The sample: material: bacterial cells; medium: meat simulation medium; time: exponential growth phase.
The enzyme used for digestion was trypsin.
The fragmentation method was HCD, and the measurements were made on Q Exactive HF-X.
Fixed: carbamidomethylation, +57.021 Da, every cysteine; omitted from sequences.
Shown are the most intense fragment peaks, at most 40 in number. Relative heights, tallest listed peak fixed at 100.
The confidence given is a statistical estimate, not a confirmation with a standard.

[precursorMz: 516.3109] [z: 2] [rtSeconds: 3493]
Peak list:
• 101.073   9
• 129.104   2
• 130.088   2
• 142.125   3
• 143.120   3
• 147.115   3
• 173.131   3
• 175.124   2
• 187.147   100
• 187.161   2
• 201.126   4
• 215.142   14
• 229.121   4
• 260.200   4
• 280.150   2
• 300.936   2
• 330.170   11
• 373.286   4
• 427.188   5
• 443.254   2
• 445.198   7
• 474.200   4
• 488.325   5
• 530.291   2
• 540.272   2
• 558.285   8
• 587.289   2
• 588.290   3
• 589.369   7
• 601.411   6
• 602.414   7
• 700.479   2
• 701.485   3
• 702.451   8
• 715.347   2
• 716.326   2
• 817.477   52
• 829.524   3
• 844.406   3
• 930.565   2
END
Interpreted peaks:
147.115: y1
260.200: y2
373.286: y3
589.369: y5
702.451: y6
817.477: y7
930.565: y8
215.142: b2
330.170: b3
443.254: b4
530.291: b5
129.104: y1-18
130.088: y1-17
187.147: a2
173.131: internal IS-28
201.126: internal IS
229.121: internal ID
445.198: internal DISE
Candidates:
1. TIDISELLK (0.99)
Mods: none | Calculated mass: 1030.5910 Da | Bonds covered: 8 of 8 | Measured neutral mass: 1030.607 Da | Residues the ladder does not order: none
Apparently also in the isolation window: SRDDLQQVISLLR (3+), giving b4 474.200, y4 488.325, b5 587.289, y5 601.411, y6 700.479, b6 715.347